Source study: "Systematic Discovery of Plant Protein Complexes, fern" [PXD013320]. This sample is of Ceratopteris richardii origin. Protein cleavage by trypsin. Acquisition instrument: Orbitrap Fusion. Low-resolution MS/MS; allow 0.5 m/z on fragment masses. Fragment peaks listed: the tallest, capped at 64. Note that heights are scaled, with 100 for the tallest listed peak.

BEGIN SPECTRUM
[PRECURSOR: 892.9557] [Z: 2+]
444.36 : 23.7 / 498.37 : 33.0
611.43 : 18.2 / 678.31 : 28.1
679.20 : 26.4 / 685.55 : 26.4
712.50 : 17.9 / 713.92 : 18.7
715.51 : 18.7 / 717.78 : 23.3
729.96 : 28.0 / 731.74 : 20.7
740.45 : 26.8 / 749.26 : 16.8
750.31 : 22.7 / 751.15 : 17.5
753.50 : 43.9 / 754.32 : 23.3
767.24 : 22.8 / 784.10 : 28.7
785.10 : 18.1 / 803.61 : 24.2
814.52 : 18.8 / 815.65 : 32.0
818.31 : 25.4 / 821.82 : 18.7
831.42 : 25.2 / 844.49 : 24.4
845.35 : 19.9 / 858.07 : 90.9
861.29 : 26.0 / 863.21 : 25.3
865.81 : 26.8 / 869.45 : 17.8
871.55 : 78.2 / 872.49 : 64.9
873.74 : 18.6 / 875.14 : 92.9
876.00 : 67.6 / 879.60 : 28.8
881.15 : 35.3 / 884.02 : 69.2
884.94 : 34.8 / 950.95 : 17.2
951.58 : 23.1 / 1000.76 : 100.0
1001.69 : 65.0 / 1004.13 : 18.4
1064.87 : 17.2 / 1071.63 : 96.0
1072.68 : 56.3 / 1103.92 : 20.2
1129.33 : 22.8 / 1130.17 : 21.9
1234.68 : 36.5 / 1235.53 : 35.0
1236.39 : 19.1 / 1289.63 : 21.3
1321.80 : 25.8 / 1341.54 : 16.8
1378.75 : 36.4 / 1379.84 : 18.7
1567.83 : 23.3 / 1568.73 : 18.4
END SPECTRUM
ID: FASTGSYAEGELQLIAK (prob. 99%)
Modified residues: none; Formula: C80H125N19O27; Matched intensity: 38%; Bonds covered: 12 of 16; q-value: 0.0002; Protein: Uncharacterized protein (KP509_21G054500, A0A8T2SC49); Location: 172-188; Protein's organism: Ceratopteris richardii; Observed mass: 1783.897 Da; Residues whose order the peaks leave open: F1-A2, L12-Q13, A16-K17
Fragment annotation:
* 444.36 = y4
* 685.55 = y6
* 814.52 = y7
* 871.55 = y8
* 1000.76 = y9
* 1071.63 = y10
* 1234.68 = y11
* 1321.80 = y12
* 1378.75 = y13
* 740.45 = y14++
* 784.10 = y15++
* 1341.54 = b13
* 1567.83 = b15
* 884.02 = prec-H2O++
* 1001.69 = y9 13C
* 1072.68 = y10 13C
* 1235.53 = y11 13C
* 1379.84 = y13 13C
* 1568.73 = b15 13C